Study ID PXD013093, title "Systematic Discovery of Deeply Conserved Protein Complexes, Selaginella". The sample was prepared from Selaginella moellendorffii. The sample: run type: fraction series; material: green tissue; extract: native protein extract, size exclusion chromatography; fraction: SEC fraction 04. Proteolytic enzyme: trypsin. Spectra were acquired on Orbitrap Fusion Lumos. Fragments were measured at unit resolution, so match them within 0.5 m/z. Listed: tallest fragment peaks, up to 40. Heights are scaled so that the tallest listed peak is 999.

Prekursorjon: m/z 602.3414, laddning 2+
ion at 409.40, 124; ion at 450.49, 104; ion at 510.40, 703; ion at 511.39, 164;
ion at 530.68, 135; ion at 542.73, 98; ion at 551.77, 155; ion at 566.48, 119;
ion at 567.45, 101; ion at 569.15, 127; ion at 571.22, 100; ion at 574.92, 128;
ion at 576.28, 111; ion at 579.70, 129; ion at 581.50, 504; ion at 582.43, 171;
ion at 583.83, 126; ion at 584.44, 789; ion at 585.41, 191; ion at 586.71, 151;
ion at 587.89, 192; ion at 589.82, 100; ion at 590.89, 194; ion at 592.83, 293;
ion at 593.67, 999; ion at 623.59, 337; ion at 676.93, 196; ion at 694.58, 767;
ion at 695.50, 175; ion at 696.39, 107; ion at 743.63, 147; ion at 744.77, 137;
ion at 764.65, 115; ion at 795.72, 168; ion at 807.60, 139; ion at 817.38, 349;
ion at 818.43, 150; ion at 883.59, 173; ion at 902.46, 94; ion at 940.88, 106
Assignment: [-17.0265]-QTLALLATYAR, probability 95%
PTMs: cyclisation to pyroglutamate on the N-terminus; Elemental formula: C55H90N14O16; Precursor error: +1.9 ppm; Explained intensity: 46%; Bond coverage: 5 of 10; Residues the ladder does not order: Q1-A4, Y9-R11
Interpreted peaks:
m/z 409.40: y3 +YAR
m/z 510.40: y4 +T
m/z 581.50: y5 +A
m/z 694.58: y6 +L
m/z 807.60: y7 +L
m/z 623.59: b6
m/z 795.72: b8 +AT
m/z 593.67: prec-H2O^2+
m/z 511.39: y4 isotope
m/z 582.43: y5 isotope
m/z 695.50: y6 isotope